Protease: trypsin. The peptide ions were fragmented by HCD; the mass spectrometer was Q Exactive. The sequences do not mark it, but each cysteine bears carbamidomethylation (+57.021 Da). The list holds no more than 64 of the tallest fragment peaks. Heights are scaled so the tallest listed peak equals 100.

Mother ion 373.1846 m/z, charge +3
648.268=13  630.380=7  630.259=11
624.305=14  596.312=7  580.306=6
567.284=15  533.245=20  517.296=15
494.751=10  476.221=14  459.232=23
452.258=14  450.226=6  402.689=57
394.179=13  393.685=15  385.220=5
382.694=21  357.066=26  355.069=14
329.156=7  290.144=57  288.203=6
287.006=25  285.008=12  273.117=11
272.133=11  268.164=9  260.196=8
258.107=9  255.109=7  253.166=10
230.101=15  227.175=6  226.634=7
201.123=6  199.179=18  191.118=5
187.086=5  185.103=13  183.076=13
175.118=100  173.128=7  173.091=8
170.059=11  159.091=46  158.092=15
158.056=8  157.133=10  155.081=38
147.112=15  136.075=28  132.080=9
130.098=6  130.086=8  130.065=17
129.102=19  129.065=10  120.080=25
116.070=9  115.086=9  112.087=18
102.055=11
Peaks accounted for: 102.06 (a1), 112.09 (R-NH3 immonium), 158.09 (y1-NH3), 159.09 (W immonium), 173.09 (a2), 175.12 (y1), 183.08 (b2-H2O), 226.63 (b4-H2O++), 230.10 (y3-NH3++), 272.13 (y2-H2O), 273.12 (y2-NH3), 290.14 (y2), 329.16 (int. RDG), 385.22 (int. IRD), 393.69 (y6-H2O++), 394.18 (y6-NH3++), 402.69 (y6++), 450.23 (y7-H2O++), 452.26 (b4-H2O), 459.23 (y7++), 476.22 (y3), 494.75 (y8++), 533.25 (y4), 567.28 (b5-H2O), 624.31 (b6-H2O), 630.26 (y5-H2O), 648.27 (y5)
Candidate sequences: {"EAIRDGWDR": "confident, 99%"}
Modifications: none; Chemical formula: C47H72N16O16; Calculated mass: 1116.5312 Da; Explained intensity: 54%; Bond coverage: 8 of 8; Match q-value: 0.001; Neutral mass: 1116.532 Da; Residues the ladder does not order: none